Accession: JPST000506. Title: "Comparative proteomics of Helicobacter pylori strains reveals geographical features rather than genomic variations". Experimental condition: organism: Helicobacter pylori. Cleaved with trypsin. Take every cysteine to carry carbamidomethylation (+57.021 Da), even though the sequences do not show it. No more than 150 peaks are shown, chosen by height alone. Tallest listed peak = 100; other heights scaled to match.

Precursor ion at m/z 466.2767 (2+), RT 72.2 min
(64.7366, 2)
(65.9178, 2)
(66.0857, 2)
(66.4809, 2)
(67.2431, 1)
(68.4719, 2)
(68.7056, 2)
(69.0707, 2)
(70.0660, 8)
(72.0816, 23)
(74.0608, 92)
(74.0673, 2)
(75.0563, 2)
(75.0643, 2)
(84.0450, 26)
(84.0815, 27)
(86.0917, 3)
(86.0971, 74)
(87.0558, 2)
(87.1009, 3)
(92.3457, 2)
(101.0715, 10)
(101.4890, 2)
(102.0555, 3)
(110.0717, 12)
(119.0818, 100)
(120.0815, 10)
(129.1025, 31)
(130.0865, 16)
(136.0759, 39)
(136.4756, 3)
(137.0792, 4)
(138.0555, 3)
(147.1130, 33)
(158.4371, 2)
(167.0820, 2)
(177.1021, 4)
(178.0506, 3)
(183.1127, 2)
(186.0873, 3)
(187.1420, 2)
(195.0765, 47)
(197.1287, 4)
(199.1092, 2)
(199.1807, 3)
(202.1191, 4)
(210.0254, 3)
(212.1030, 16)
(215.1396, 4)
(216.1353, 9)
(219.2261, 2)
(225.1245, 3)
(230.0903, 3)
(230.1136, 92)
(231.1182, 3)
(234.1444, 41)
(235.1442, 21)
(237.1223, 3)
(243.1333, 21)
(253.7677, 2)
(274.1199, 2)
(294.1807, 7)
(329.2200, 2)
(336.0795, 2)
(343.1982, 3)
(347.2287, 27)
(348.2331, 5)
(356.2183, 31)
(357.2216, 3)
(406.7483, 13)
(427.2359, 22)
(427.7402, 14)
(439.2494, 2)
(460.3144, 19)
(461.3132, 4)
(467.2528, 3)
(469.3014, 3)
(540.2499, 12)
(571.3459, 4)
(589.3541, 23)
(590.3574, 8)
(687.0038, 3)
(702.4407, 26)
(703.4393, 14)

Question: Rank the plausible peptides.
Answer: TQIELLSK [0.99]

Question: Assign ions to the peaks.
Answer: {"74.0608": "a1", "75.0643": "a1 isotope", "84.0450": "imm(E-H2O)", "84.0815": "imm(K-NH3)", "86.0971": "imm(L/I)", "87.1009": "imm(L/I) isotope", "101.0715": "imm(Q)", "102.0555": "imm(E)", "129.1025": "y1-H2O", "130.0865": "y1-NH3", "147.1130": "y1", "202.1191": "a2", "212.1030": "b2-H2O", "215.1396": "int. IE-CO", "216.1353": "y2-H2O", "225.1245": "int. IE-H2O", "230.1136": "b2", "231.1182": "b2 isotope", "234.1444": "y2", "243.1333": "int. IE", "329.2200": "y3-H2O", "343.1982": "b3", "347.2287": "y3", "348.2331": "y3 isotope", "356.2183": "int. IEL", "357.2216": "int. IEL isotope", "406.7483": "y7-H2O(2+)", "460.3144": "y4", "461.3132": "y4 isotope", "469.3014": "int. IELL", "571.3459": "y5-H2O", "589.3541": "y5", "590.3574": "y5 isotope", "702.4407": "y6", "703.4393": "y6 isotope"}

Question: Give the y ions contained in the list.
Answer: y1, y2, y3, y4, y5 and y6.